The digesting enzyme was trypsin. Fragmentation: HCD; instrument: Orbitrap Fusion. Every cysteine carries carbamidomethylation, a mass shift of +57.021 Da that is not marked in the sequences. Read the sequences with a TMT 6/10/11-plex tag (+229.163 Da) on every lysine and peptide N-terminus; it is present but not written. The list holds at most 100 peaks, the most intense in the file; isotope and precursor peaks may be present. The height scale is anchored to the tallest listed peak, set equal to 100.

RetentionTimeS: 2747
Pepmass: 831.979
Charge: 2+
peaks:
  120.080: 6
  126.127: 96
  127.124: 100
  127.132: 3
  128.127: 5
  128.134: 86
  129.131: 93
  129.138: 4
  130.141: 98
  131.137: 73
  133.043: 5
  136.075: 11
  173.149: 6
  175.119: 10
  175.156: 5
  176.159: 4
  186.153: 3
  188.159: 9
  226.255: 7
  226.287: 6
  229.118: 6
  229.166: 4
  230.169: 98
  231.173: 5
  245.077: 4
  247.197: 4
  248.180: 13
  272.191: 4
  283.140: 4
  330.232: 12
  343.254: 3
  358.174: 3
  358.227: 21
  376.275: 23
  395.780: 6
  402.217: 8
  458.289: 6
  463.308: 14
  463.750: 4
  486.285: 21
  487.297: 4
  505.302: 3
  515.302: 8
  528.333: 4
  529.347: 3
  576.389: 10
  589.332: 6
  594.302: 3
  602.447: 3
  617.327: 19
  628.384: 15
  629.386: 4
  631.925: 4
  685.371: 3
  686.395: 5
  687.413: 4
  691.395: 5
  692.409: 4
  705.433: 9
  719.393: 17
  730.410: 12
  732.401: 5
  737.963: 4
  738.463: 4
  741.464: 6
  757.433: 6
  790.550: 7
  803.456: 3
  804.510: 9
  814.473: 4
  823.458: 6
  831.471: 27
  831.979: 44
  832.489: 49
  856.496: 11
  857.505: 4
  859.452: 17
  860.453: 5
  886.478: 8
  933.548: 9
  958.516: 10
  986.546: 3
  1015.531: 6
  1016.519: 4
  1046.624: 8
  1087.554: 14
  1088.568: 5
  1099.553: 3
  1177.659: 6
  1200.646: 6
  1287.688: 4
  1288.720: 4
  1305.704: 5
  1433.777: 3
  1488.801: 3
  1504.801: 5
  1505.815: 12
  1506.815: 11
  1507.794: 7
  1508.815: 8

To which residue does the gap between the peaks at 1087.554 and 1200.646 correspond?
Taking the difference yields 113.092, in agreement with leucine or isoleucine (L/I), residue mass 113.084.

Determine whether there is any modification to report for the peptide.
No modifications to list.

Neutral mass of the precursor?
With 1.00728 as the proton mass, (m/z − 1.00728) × 2 = 1661.943 Da.

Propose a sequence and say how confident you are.
- QQMIEVEISK, probability 99%

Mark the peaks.
  376.275 y1
  463.308 y2
  576.389 y3
  705.433 y4
  804.510 y5
  933.548 y6
  1046.624 y7
  1177.659 y8
  589.332 y8 2+
  358.227 b1
  486.285 b2
  617.327 b3
  730.410 b4
  859.452 b5
  958.516 b6
  1087.554 b7
  1200.646 b8
  1287.688 b9
  687.413 y4-H2O
  515.302 y7-NH3 2+
  330.232 a1
  458.289 a2
  823.458 p-NH3 2+
  831.979 p 2+
  230.169 cleaved tag
  126.127 reporter
  127.124 reporter
  127.132 reporter
  128.127 reporter
  128.134 reporter
  129.131 reporter
  129.138 reporter
  130.141 reporter
  131.137 reporter
  231.173 cleaved tag M+1
  860.453 b5 M+1

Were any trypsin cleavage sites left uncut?
There are none.

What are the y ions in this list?
y1, y2, y3, y4, y5, y6, y7 and y8.